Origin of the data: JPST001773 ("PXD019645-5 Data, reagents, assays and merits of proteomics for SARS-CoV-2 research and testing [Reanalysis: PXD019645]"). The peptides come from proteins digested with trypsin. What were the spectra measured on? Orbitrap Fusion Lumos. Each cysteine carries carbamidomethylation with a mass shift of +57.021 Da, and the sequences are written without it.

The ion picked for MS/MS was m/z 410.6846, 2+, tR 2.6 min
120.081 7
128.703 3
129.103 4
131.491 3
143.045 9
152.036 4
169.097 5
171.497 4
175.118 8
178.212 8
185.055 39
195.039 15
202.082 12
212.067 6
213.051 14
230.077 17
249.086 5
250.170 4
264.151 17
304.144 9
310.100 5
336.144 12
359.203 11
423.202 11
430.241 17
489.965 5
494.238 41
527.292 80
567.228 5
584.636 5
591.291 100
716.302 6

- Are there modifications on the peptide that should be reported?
  Yes, it has oxidation on M5.

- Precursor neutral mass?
  That works out to 819.355 Da: (m/z − 1.00728) × 2.

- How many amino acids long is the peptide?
  It contains 7 residues.

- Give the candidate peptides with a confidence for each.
  DNPAM[Oxidation]TR [highly likely, 95%]

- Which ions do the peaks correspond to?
  175.118: y1+ +R, 423.202: y3+ +M[Oxidation]T, 494.238: y4+ +A, 591.291: y5+ +P, 230.077: b2+ +DN, 359.203: y3-CH4SO+, 430.241: y4-CH4SO+, 527.292: y5-CH4SO+, 212.067: b2-H2O+, 213.051: b2-NH3+, 310.100: b3-NH3+, 202.082: a2+, 169.097: int. PA